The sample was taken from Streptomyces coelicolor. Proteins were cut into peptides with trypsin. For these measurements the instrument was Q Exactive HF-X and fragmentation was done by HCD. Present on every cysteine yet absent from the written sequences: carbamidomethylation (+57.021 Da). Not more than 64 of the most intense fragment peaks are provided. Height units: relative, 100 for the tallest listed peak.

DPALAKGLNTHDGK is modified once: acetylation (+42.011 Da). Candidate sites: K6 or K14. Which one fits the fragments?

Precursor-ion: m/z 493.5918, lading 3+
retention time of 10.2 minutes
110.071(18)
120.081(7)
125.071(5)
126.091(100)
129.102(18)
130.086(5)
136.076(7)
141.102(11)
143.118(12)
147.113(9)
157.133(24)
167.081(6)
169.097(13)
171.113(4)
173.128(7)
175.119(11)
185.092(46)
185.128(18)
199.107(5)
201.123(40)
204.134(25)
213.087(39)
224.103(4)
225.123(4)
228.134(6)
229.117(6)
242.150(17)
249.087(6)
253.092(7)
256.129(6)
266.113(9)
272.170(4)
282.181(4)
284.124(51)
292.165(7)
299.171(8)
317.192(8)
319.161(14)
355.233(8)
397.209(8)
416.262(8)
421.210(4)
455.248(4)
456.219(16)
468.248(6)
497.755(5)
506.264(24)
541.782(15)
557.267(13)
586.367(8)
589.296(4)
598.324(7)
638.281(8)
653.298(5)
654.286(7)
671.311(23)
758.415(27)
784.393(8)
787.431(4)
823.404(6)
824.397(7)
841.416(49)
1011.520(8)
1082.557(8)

K6, not K14, is consistent with y2 at 204.134, y6 at 671.311 and y8 at 841.416. The modification is assigned to K6: DPALAK(+42.01)GLNTHDGK.

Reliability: confident
Ions assigned:
imm K(ac)-NH3: 126.091
b3: 284.124
y8: 841.416
a2: 185.092
b2: 213.087
y2: 204.134
internal-AL-CO: 157.133
y9++: 506.264
y6: 671.311
internal-AL: 185.128
y1-H2O: 129.102
imm H: 110.071
internal-AK(+42.01): 242.150
y4: 456.219
y10++: 541.782
y3: 319.161
y5: 557.267
internal-PA: 169.097
imm K(ac): 143.118
internal-PA-CO: 141.102
b3-H2O: 266.113
y1: 147.113
y9: 1011.520
internal-AK(+42.01)G: 299.171
b4: 397.209
y7: 784.393
internal-LAK(+42.01): 355.233
y10: 1082.557
y6-NH3: 654.286
y11++: 598.324
y8-NH3: 824.397
internal-HD: 253.092
y8-H2O: 823.404
b5: 468.248
a3: 256.129
internal-K(+42.01)G: 228.134
y9-NH3++: 497.755
y1-NH3: 130.086
y6-H2O: 653.298
y13+++: 455.248
y8++: 421.210
internal-GL: 171.113
internal-PAL: 282.181